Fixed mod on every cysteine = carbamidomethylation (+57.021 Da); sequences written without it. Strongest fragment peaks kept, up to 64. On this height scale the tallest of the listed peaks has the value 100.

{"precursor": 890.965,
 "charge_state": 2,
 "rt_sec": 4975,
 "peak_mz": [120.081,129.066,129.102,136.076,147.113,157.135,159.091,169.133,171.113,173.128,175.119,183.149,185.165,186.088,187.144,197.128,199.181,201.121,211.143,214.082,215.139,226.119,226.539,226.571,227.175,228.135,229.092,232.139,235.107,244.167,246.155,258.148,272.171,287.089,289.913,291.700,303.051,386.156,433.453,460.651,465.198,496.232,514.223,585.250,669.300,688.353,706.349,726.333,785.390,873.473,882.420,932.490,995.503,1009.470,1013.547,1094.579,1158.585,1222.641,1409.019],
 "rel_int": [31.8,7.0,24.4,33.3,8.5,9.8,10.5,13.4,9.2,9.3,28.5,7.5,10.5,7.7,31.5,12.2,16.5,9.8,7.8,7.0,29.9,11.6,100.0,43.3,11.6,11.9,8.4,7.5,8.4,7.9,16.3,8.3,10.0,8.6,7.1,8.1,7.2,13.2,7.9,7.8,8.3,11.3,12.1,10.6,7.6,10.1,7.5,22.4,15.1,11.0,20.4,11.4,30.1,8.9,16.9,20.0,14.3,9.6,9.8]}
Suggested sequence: TLINNMVLGVTEGYEK (90%)
Modified residues: none; Molecular formula: C78H129N19O26S; Intensity explained: 27%; Backbone bonds with an ion: 6 of 15; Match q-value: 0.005; Neutral mass: 1779.915 Da; Order taken from the database: T1-L2, I3-M6, G9-V10, T11-E15
Fragment assignments: y1-18 129.102 | immonium Y 136.076 | y1 147.113 | a2 187.144 | b2-18 197.128 | b2 215.139 | y2-18 258.148 | y6 726.333 | y8 882.420 | y9 995.503 | y10 1094.579

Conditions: Protease for the digest: trypsin. Measurements were performed with Orbitrap Exploris 480 as the instrument.